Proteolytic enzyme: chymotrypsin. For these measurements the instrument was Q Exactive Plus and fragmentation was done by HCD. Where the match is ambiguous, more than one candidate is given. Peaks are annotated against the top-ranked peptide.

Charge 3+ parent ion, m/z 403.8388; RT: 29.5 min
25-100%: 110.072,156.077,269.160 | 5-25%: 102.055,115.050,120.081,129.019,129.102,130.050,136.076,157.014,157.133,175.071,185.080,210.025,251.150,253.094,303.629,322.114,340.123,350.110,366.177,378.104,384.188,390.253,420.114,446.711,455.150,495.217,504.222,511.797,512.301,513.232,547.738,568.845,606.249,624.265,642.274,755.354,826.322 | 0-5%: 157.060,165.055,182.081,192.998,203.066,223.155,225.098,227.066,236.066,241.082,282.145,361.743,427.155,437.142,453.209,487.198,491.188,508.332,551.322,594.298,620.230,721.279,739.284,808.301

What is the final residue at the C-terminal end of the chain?
The residue is histidine (H).

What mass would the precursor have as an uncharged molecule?
Mass (neutral) 1208.495 Da, computed as (m/z − 1.00728) × 3.

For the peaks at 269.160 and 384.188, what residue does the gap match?
Subtraction gives 115.028, which matches the residue mass of aspartate (D) (115.027).

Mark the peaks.
| m/z | ion |
|---|---|
| 156.077 | y1 +H |
| 269.160 | y2 +I |
| 384.188 | y3 +D |
| 513.232 | y4 +E |
| 642.274 | y5 +E |
| 755.354 | y6 +L |
| 446.711 | y7 2+ +H |
| 504.222 | y8 2+ +D |
| 547.738 | y9 2+ +S |
| 203.066 | b2 +DS |
| 455.150 | b4 +DH |
| 826.322 | b7 +LEE |
| 251.150 | y2-H2O |
| 366.177 | y3-H2O |
| 495.217 | y4-H2O |
| 624.265 | y5-H2O |
| 437.142 | b4-H2O |
| 808.301 | b7-H2O |
| 175.071 | a2 |
| 427.155 | a4 |
| 225.098 | internal DH-CO |
| 253.094 | internal DH |
| 322.114 | internal SDH-H2O |
| 340.123 | internal SDH |
| 453.209 | internal SDHL |
| 102.055 | imm(E) |
| 110.072 | imm(H) |

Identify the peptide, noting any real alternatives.
DSDHLEEDIH, 0.99

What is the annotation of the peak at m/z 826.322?
m/z 826.322 is assigned as b7, that is, the first 7 residues (DSDHLEE), charge 1+.

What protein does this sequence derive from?
Neurofilament medium polypeptide (NEFM, P07197), residues 174 to 183.

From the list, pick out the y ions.
y1, y2, y3, y4, y5, y6, y7, y8 and y9.